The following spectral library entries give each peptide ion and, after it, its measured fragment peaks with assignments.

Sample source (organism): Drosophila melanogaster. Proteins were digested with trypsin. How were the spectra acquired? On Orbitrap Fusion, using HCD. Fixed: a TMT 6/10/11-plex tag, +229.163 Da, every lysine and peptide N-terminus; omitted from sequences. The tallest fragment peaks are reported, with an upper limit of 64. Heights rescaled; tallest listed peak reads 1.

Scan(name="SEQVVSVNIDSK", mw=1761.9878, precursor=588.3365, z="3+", Mz=np.array([141.103,155.118,159.113,169.098,183.113,187.108,200.140,201.124,214.119,228.135,229.119,230.171,268.166,273.658,282.182,287.656,301.151,305.674,317.203,337.190,343.162,376.276,386.725,418.251,421.235,430.241,445.298,446.246,456.773,462.306,463.278,463.308,546.310,556.295,560.326,573.303,574.305,577.334,578.336,593.340,631.322,645.379,655.364,656.346,672.369,673.374,691.421,701.406,744.448,750.365,772.443,788.438,805.465,816.433,831.481,841.465,859.476,887.507,904.534,940.534,958.545,974.540,991.566,1072.588]), rel_int=np.array([0.02,0.01,0.13,0.05,0.03,0.12,0.14,0.01,0.06,0.04,0.01,0.21,0.05,0.02,0.02,0.10,0.06,0.01,0.04,0.08,0.02,0.19,0.03,0.02,0.08,0.07,0.02,0.18,0.02,0.02,0.09,0.75,0.09,0.01,0.07,0.02,1.00,0.02,0.88,0.01,0.02,0.18,0.01,0.02,0.02,0.88,0.20,0.05,0.04,0.02,0.30,0.08,0.23,0.04,0.02,0.35,0.23,0.02,0.02,0.04,0.03,0.04,0.05,0.06]), annotation=["","","internal VS-28","internal VS-18","","internal VS","internal QV-28","internal ID-28","internal VN","internal QV","internal ID","cleaved tag","","","","","internal SVN","","b(1)","","internal NID","y(1)","","a(2)","","","y(2)-18","b(2)","","","","y(2)","a(3)","b(3)-18","y(3)-18","","b(3)","","y(3)","","","a(4)","b(4)-18","b(4)-17","","b(4)","y(4)","","a(5)","","b(5)","y(5)-17","y(5)","","a(6)","b(6)-18","b(6)","y(6)-17","y(6)","b(7)-18","b(7)","y(7)-17","y(7)","b(8)"])
Certainty: near certain, 99%

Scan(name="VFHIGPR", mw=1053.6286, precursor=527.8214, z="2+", Mz=np.array([140.082,155.082,157.109,158.093,158.136,159.133,175.119,176.160,188.160,212.140,213.124,215.114,223.156,230.170,251.150,255.145,257.140,269.161,272.172,285.135,293.189,295.140,301.244,307.187,312.167,329.194,329.239,336.167,376.276,384.203,392.240,398.219,425.251,427.246,442.278,448.313,449.279,455.241,458.250,476.308,496.822,497.806,518.818,519.308,540.330,541.329,562.311,568.325,569.324,579.337,585.372,613.367,626.347,698.457,709.379,726.406,726.451,783.473,825.475,837.480,879.486,880.486,896.513,897.512]), rel_int=np.array([0.03,0.06,0.03,0.06,0.02,0.03,0.16,0.04,0.06,0.12,0.02,0.07,0.04,0.59,0.08,0.25,0.03,0.07,0.07,0.14,0.10,0.03,0.27,0.19,0.33,0.17,0.39,0.02,0.03,0.04,0.08,0.09,0.09,0.03,0.13,0.06,0.04,0.06,0.02,0.53,0.02,0.12,0.04,0.13,0.02,0.04,0.05,0.05,0.09,0.15,0.27,0.86,0.03,0.08,0.03,0.39,0.20,0.16,0.16,0.02,0.06,0.08,0.52,1.00]), annotation=["","internal GP","y(1)-18","y(1)-17","","","y(1)","","","","","","internal HI-28","cleaved tag","internal HI","y(2)-17","internal FH-28","","y(2)","internal FH","","","a(1)","","y(3)-17","y(3)","b(1)","","","","b(5)^2","internal FHI","y(4)-17","","y(4)","a(2)","","internal FHIG","","b(2)","","","prec-18^2","prec-17^2","","","y(5)-17","","","y(5)","a(3)","b(3)","","a(4)","y(6)-17","y(6)","b(4)","b(5)","","","","","",""])
Certainty: near certain, 99%

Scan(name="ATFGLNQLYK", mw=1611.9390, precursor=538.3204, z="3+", Mz=np.array([120.081,132.077,136.076,143.118,171.113,196.145,197.129,209.056,214.155,226.082,228.134,230.170,243.109,261.168,270.173,273.212,285.156,293.161,294.145,301.207,303.676,311.171,339.166,356.193,358.229,374.260,376.276,381.739,384.244,386.260,402.255,430.247,463.308,481.269,505.298,521.329,529.298,531.298,531.314,549.324,578.350,588.335,605.342,606.345,610.376,623.372,630.366,652.424,662.408,691.435,719.429,736.456,763.456,780.482,805.478,833.473,850.500,888.467,891.445,894.525,933.537,944.505,961.531,1029.594]), rel_int=np.array([0.04,0.04,0.07,0.03,0.02,0.01,0.02,0.03,0.01,0.06,0.03,0.15,0.06,0.01,0.01,0.02,0.01,0.03,0.02,0.06,0.02,0.01,0.02,0.01,0.01,0.01,0.46,0.03,0.01,0.01,0.13,0.01,0.03,0.05,0.01,0.06,0.01,0.02,0.01,0.19,0.03,0.02,0.02,1.00,0.03,0.01,0.03,0.27,0.01,0.15,0.43,0.02,0.06,0.04,0.03,0.20,0.04,0.02,0.02,0.01,0.03,0.05,0.10,0.01]), annotation=["imm(F)","","imm(Y)","internal GL-28","internal GL","","","","","","internal LN","cleaved tag","internal NQ","","y(2)^2","a(1)","internal GLN","","","b(1)","","","","internal LNQ","","a(2)","y(1)","","b(2)-18","","b(2)","","","","","a(3)","","","b(3)-18","b(3)","a(4)","b(4)-18","","b(4)","","","","y(3)","","a(5)","b(5)","","y(4)-17","y(4)","a(6)","b(6)","","","","y(5)","a(7)","b(7)-17","b(7)",""])
Certainty: near certain, 99%

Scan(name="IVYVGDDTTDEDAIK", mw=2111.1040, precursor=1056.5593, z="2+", Mz=np.array([136.076,173.150,175.156,176.160,186.153,188.160,217.082,229.167,229.186,230.170,235.144,248.181,263.139,315.259,331.254,342.251,342.270,343.254,359.249,360.104,375.272,376.276,387.151,389.130,398.333,414.328,441.320,441.339,442.323,461.152,489.360,559.395,560.397,577.392,604.380,605.386,675.424,676.460,704.455,761.477,786.457,804.467,876.504,919.495,920.313,991.531,1020.542,1047.555,1092.579,1103.579,1121.590,1193.628,1236.616,1308.653,1351.645,1390.655,1408.666,1437.697,1507.734,1552.723,1623.761,1670.798,1769.866,1954.989]), rel_int=np.array([0.02,0.03,0.03,0.05,0.03,0.05,0.02,0.03,0.02,1.00,0.04,0.01,0.04,0.44,0.01,0.02,0.05,0.76,0.01,0.01,0.02,0.58,0.02,0.01,0.02,0.11,0.02,0.02,0.72,0.02,0.20,0.01,0.58,0.12,0.02,0.64,0.13,0.06,0.24,0.06,0.04,0.19,0.15,0.06,0.01,0.15,0.05,0.02,0.03,0.01,0.11,0.02,0.07,0.06,0.02,0.02,0.11,0.02,0.05,0.07,0.02,0.03,0.02,0.02]), annotation=["imm(Y)","","","","","","internal DT","","","cleaved tag","internal VY-28","","internal VY","a(1)","","","","b(1)","y(1)-17","internal DED","","y(1)","internal VGDD","internal GDDT","","a(2)","","","b(2)","internal TDED","y(2)","","y(3)","a(3)","","b(3)","y(4)","a(4)","b(4)","b(5)","y(5)-18","y(5)","b(6)","y(6)","","b(7)","y(7)","prec-18^2","b(8)","y(8)-18","y(8)","b(9)","y(9)","b(10)","y(10)","y(11)-18","y(11)","b(11)","y(12)","b(12)","b(13)","y(13)","y(14)",""])
Certainty: near certain, 99%